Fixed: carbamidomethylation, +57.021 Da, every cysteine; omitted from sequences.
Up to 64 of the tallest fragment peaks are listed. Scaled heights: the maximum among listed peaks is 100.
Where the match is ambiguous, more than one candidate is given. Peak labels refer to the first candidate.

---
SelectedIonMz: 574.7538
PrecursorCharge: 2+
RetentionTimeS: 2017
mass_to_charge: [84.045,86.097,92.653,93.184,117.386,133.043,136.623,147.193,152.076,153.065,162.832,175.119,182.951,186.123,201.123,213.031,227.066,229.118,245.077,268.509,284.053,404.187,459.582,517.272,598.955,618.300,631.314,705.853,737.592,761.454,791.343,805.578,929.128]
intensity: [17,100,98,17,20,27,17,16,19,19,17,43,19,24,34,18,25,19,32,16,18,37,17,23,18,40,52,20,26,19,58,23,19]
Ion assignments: [(175.119, "y1 +R"), (404.187, "y3 +ND"), (517.272, "y4 +L"), (631.314, "y5 +N"), (791.343, "y6 +C"), (245.077, "b2 +ED"), (227.066, "b2-H2O"), (84.045, "E-H2O immonium"), (86.097, "L/I immonium"), (133.043, "C(cam) immonium")]
Sequence: EDLCNLNDR [secure]
Mods: only the fixed ones; Error: +0.2 ppm; Bond coverage: 6 of 8; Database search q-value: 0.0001; Source protein: Lamin A (LMNA, A0A671W445)

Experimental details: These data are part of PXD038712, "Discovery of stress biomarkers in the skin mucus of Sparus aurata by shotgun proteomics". The sample was taken from Sparus aurata. The sample: material: skin mucus; treatment: hypoxia. Cleavage enzyme: trypsin. Instrument: Q Exactive.